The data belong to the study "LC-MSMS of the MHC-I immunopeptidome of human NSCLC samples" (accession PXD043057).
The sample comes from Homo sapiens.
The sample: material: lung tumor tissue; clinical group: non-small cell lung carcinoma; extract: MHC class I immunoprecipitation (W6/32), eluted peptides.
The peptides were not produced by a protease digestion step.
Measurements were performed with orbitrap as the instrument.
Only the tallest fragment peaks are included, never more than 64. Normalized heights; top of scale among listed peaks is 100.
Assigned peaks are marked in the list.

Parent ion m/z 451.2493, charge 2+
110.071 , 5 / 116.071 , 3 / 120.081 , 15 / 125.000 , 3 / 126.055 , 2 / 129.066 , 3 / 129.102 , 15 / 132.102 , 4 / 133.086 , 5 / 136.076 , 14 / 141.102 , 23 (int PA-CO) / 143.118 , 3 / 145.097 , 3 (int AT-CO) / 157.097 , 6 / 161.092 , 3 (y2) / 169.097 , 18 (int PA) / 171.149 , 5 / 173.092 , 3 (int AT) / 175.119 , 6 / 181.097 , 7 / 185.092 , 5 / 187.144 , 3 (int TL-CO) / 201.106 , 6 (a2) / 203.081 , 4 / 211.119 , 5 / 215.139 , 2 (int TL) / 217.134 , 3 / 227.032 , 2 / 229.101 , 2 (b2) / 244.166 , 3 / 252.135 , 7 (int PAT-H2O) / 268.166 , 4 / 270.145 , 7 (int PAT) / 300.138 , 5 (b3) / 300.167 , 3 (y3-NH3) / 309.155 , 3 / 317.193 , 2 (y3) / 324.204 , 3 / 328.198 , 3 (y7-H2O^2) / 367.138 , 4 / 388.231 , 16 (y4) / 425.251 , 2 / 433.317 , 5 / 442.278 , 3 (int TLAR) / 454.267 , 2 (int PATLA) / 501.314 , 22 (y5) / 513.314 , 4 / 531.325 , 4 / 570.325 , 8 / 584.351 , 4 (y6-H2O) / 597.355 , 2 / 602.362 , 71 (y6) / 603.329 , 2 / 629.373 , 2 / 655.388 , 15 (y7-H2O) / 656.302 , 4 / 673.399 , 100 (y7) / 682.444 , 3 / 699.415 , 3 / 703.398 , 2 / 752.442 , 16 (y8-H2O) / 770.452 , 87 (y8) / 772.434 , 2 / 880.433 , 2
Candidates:
1. MPATLARAA (99%)
Chemical formula: C38H68N12O11S
Precursor mass error: -1.2 ppm
Bond coverage: 7 of 8
Protein match: Tapasin (TAPBP, O15533)
Location: 297-305
Organism: Homo sapiens
Precursor neutral mass: 900.484 Da